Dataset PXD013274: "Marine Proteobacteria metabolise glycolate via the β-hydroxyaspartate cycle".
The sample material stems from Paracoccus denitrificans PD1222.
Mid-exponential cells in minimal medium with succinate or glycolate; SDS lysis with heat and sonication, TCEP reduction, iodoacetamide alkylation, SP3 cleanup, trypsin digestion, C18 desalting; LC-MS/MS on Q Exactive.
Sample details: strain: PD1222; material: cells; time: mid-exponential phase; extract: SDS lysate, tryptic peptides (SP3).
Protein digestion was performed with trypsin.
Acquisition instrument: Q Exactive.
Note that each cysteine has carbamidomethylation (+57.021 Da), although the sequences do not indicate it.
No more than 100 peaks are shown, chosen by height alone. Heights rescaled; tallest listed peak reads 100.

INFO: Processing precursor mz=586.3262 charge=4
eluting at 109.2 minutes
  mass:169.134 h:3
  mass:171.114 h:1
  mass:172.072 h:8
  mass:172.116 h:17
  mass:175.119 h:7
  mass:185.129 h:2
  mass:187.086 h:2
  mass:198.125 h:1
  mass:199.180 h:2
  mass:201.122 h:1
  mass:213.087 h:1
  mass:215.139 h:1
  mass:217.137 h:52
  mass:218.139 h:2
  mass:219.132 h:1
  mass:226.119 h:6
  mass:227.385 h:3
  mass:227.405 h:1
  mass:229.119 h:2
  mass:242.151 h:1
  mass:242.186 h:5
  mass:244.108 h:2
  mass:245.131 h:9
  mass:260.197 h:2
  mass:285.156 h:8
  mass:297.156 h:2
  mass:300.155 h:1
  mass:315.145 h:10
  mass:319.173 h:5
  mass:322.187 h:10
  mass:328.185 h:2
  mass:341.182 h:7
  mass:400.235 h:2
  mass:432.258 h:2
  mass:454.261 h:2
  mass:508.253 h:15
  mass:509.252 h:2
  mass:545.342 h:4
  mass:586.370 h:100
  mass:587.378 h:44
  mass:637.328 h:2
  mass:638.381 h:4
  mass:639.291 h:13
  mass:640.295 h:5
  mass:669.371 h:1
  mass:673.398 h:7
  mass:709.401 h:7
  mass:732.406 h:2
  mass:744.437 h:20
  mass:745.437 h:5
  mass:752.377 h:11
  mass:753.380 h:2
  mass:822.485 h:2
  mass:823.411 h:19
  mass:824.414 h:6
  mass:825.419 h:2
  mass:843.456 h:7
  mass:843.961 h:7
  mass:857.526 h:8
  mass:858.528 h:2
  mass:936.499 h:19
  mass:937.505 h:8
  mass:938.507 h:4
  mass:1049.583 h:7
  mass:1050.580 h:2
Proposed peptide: MLGNLKPQAPDKILALMGEFR (prob. 99%)
Elemental formula: C105H176N28O28S2
Error: +4.5 ppm
Bonds covered: 11 of 20
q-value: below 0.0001
Species: Paracoccus denitrificans
Measured neutral mass: 2341.276 Da
Assignments:
| m/z | ion |
|---|---|
| 175.119 | y1 |
| 322.187 | y2 |
| 226.119 | y3++ |
| 508.253 | y4 |
| 639.291 | y5 |
| 752.377 | y6 |
| 823.411 | y7 |
| 936.499 | y8 |
| 1049.583 | y9 |
| 843.456 | y15++ |
| 245.131 | b2 |
| 217.137 | a2 |
| 171.114 | LG internal |
| 172.072 | GN internal |
| 185.129 | LA internal |
| 213.087 | PD internal |
| 242.186 | LK internal |
| 285.156 | LGN internal |
| 297.156 | PQA internal |
| 341.182 | PDK internal |
| 637.328 | PQAPDK internal |
| 218.139 | a2 iso1 |
| 509.252 | y4 iso1 |
| 640.295 | y5 iso1 |
| 753.380 | y6 iso1 |
| 824.414 | y7 iso1 |
| 825.419 | y7 iso2 |
| 843.961 | y15++ iso1 |
| 937.505 | y8 iso1 |
| 938.507 | y8 iso2 |
| 1050.580 | y9 iso1 |